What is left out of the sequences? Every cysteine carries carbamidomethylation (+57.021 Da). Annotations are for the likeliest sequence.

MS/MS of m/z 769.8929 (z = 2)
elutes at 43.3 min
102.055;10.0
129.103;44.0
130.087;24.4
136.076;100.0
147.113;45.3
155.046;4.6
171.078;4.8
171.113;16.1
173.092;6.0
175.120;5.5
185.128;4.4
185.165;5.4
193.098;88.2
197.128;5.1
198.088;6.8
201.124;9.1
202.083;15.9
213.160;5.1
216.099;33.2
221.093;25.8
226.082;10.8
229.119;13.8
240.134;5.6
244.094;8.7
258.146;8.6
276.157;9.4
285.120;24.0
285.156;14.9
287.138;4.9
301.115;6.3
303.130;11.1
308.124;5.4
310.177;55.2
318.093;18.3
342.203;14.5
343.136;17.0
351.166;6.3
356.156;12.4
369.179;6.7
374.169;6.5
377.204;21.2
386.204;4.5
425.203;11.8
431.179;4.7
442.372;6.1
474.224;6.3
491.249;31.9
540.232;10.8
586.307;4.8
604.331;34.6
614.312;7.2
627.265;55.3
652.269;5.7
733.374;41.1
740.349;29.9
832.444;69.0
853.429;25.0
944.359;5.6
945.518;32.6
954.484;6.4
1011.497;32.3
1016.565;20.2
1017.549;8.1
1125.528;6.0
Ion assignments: 102.06 immonium E | 129.10 y1-H2O | 130.09 y1-NH3 | 136.08 immonium Y | 147.11 y1 | 173.09 int(TA) | 185.13 int(AI) | 185.17 int(IV-CO) | 193.10 a2 | 198.09 int(NT-H2O) | 201.12 int(VE-CO) | 202.08 int(SN) | 213.16 int(IV) | 216.10 int(NT) | 221.09 b2 | 229.12 int(VE) | 258.15 y2-H2O | 276.16 y2 | 285.12 int(SNT-H2O) | 303.13 int(SNT) | 308.12 b3 | 342.20 int(IVE) | 374.17 int(SNTA) | 377.20 y3 | 474.22 y4-NH3 | 491.25 y4 | 604.33 y5 | 733.37 y6 | 832.44 y7 | 945.52 y8 | 1016.57 y9
Candidates, best first: {"GYSNTAIVELNTEK": "99%"}
Modified residues: none
Formula: C66H107N17O25
Calculated monoisotopic mass: 1537.7624 Da
Error: +5.7 ppm
Cleavages seen: 11 of 13
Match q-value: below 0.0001
Precursor neutral mass: 1537.771 Da
Order taken from the database: G1-Y2, N4-T5
Apparently also in the isolation window: LGNENGTLLSDDYK, charge 2, m/z 769.87; its peaks: 171.11 b2 | 285.16 b3 | 310.18 y2 | 425.20 y3 | 540.23 y4 | 627.27 y5 | 740.35 y6 | 853.43 y7 | 954.48 y8 | 1011.50 y9

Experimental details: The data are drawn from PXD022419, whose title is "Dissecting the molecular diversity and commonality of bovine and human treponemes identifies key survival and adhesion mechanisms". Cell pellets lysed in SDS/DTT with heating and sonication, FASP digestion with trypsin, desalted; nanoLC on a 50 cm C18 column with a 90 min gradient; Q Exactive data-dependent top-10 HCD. Enzymatic digestion was performed using trypsin. Instrument: Q Exactive.